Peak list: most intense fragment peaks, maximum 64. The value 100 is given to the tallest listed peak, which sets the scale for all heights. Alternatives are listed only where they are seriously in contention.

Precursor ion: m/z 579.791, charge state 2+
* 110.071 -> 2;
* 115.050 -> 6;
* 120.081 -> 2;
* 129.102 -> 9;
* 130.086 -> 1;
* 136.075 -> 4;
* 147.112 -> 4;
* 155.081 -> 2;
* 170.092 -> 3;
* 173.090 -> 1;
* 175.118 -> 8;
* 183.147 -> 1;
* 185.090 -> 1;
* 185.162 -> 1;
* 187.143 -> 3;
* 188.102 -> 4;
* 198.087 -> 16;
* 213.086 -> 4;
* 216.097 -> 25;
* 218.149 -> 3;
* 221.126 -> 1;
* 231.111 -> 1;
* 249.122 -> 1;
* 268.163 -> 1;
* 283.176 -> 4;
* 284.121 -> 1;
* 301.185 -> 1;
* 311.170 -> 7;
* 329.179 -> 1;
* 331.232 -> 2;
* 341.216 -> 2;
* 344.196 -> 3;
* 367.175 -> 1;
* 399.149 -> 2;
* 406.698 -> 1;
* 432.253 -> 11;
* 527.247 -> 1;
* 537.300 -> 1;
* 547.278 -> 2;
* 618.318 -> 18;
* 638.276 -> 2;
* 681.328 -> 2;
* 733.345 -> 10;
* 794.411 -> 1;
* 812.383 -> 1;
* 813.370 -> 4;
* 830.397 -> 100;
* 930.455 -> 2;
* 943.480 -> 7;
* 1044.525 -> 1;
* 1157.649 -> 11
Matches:
1) (carb)-ATLPDADKER	0.85
Modified residues: carbamylation on the N-terminus | Elemental formula: C47H79N15O19 | Intensity explained: 77% | Bond coverage: 8 of 9 | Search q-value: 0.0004 | Protein match: Alpha-actinin-1 (ACTN1, P12814) | Residues: 556-565
Ions assigned:
* 110.071 -> 2 unassigned;
* 115.050 -> 6 b1;
* 120.081 -> 2 unassigned;
* 129.102 -> 9 unassigned;
* 130.086 -> 1 unassigned;
* 136.075 -> 4 unassigned;
* 147.112 -> 4 unassigned;
* 155.081 -> 2 unassigned;
* 170.092 -> 3 unassigned;
* 173.090 -> 1 unassigned;
* 175.118 -> 8 y1;
* 183.147 -> 1 unassigned;
* 185.090 -> 1 internal PD-CO;
* 185.162 -> 1 unassigned;
* 187.143 -> 3 unassigned;
* 188.102 -> 4 a2;
* 198.087 -> 16 b2-H2O;
* 213.086 -> 4 internal PD;
* 216.097 -> 25 b2;
* 218.149 -> 3 unassigned;
* 221.126 -> 1 unassigned;
* 231.111 -> 1 unassigned;
* 249.122 -> 1 unassigned;
* 268.163 -> 1 unassigned;
* 283.176 -> 4 unassigned;
* 284.121 -> 1 internal PDA;
* 301.185 -> 1 a3;
* 311.170 -> 7 b3-H2O;
* 329.179 -> 1 b3;
* 331.232 -> 2 unassigned;
* 341.216 -> 2 unassigned;
* 344.196 -> 3 unassigned;
* 367.175 -> 1 y6++;
* 399.149 -> 2 internal PDAD;
* 406.698 -> 1 y7-H2O++;
* 432.253 -> 11 y3;
* 527.247 -> 1 internal PDADK;
* 537.300 -> 1 unassigned;
* 547.278 -> 2 y4;
* 618.318 -> 18 y5;
* 638.276 -> 2 unassigned;
* 681.328 -> 2 unassigned;
* 733.345 -> 10 y6;
* 794.411 -> 1 unassigned;
* 812.383 -> 1 y7-H2O;
* 813.370 -> 4 y7-NH3;
* 830.397 -> 100 y7;
* 930.455 -> 2 unassigned;
* 943.480 -> 7 y8;
* 1044.525 -> 1 y9;
* 1157.649 -> 11 unassigned

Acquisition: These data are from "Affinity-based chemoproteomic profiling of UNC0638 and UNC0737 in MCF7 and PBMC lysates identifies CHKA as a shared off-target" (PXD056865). Taxon: Homo sapiens. The sample: strain: peripheral blood mononuclear cells; material: whole cell lysate; extract: affinity pull-down on immobilised UNC0965 (biotinylated UNC0638). Proteolysis: trypsin. Acquisition instrument: Q Exactive. These are deconvoluted peaks, so an ion of higher charge, the precursor included, can appear at its 1+ m/z.